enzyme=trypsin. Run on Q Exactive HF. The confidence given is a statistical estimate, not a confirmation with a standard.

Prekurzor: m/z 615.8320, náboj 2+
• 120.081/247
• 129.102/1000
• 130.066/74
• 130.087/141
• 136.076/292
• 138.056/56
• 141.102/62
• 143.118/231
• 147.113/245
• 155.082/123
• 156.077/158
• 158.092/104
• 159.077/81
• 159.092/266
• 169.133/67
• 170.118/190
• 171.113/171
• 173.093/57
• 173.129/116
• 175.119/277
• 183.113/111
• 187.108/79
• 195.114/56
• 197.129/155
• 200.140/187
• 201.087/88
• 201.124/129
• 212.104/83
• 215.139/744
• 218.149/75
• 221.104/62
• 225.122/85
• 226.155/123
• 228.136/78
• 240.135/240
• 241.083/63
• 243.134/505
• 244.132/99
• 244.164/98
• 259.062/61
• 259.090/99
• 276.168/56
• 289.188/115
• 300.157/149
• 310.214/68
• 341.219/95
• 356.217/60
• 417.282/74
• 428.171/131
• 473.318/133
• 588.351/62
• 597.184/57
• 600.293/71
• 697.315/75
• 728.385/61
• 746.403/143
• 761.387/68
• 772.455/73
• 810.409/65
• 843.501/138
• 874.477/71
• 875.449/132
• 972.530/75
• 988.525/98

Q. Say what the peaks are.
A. 129.102: y1-H2O; 130.087: y1-NH3; 147.113: y1; 200.140: y2-H2O; 201.124: y2-NH3; 215.139: a2; 218.149: y2; 225.122: b2-H2O; 243.134: b2; 289.188: y3; 356.217: b3; 417.282: y4; 728.385: y7-H2O; 746.403: y7; 875.449: y8; 988.525: y9

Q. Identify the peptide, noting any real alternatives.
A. ELLEEAEKAAK
Confidence in the match: 0.99

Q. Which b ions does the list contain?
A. b2 and b3.